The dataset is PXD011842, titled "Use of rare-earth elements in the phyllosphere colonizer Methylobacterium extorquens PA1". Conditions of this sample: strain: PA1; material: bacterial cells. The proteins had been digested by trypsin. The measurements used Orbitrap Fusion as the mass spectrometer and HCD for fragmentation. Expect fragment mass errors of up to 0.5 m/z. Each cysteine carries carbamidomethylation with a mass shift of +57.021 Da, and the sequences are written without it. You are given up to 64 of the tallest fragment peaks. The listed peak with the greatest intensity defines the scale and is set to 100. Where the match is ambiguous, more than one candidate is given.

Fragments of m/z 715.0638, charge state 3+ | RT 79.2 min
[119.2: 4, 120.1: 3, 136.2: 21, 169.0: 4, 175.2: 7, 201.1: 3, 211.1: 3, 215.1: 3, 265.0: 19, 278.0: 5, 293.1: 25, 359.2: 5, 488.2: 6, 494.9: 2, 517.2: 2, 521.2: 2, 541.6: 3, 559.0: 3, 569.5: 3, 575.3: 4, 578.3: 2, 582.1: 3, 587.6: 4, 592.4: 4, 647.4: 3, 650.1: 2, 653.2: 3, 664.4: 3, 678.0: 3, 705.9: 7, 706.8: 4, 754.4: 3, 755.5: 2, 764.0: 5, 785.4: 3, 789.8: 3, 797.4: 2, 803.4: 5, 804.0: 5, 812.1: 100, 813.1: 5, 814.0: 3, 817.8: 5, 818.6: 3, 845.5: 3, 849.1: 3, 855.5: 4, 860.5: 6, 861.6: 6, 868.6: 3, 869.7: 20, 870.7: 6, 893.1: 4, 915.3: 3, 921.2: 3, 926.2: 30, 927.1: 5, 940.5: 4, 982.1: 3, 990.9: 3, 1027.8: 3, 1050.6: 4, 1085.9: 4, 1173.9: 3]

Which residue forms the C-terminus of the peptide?
Arginine, i.e. R.

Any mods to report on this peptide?
No, nothing to report.

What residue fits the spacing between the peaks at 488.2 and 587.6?
Peak-to-peak difference 99.4; matches valine (V), residue mass 99.1.

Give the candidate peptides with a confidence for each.
YEIDPLTRQPLTEVLTVR
Confidence: 0.99
Alternatives: none found

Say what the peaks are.
| m/z | ion |
|---|---|
| 812.1 | y14^2+ |
| 926.2 | y16^2+ |
| 293.1 | b2 |
| 136.2 | imm. Y |
| 869.7 | y15^2+ |
| 265.0 | a2 |
| 175.2 | y1 |
| 488.2 | y4 |
| 587.6 | y5 |
| 1027.8 | y9 |
| 559.0 | b9^2+ |
| 521.2 | b4 |

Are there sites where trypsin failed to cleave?
Number missed: 1, directly after R8.

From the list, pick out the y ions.
y1, y4, y5, y9, y14, y15 and y16.

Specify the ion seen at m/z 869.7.
At m/z 869.7: y15^2+, corresponding to the last 15 residues (DPLTRQPLTEVLTVR), charge 2+.